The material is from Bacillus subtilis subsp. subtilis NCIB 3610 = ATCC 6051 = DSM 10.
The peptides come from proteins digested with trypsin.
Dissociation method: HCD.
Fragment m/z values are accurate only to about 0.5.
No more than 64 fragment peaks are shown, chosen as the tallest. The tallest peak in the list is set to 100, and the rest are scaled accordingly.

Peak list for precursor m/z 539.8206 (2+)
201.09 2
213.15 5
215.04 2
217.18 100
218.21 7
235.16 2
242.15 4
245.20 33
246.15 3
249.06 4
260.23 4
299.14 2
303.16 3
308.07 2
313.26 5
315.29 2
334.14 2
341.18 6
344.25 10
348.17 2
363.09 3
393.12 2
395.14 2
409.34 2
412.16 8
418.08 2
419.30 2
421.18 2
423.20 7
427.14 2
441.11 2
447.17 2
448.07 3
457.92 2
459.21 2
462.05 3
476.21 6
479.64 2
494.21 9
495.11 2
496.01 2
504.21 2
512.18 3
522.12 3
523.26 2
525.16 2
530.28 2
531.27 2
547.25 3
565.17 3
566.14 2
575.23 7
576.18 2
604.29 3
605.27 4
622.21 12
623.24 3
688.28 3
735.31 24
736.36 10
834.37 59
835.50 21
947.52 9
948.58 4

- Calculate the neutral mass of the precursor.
  The value is 1077.627 Da, the product of (m/z − 1.00728) and 2.

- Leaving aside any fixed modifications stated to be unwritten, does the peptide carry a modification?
  No, none.

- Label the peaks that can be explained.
  260.23 = y2 | 423.20 = y3 | 494.21 = y4 | 622.21 = y5 | 735.31 = y6 | 834.37 = y7 | 947.52 = y8 | 245.20 = b2 | 344.25 = b3 | 242.15 = y2-H2O | 605.27 = y5-NH3 | 217.18 = a2 | 495.11 = y4 isotope | 623.24 = y5 isotope | 736.36 = y6 isotope | 835.50 = y7 isotope | 948.58 = y8 isotope

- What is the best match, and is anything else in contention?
  MIVLQAYIK (prob. 99%)

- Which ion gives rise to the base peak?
  The identity of the m/z 217.18 peak is a2: the first 2 residues (MI), charge 1+, minus CO.

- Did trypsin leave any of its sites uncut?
  No.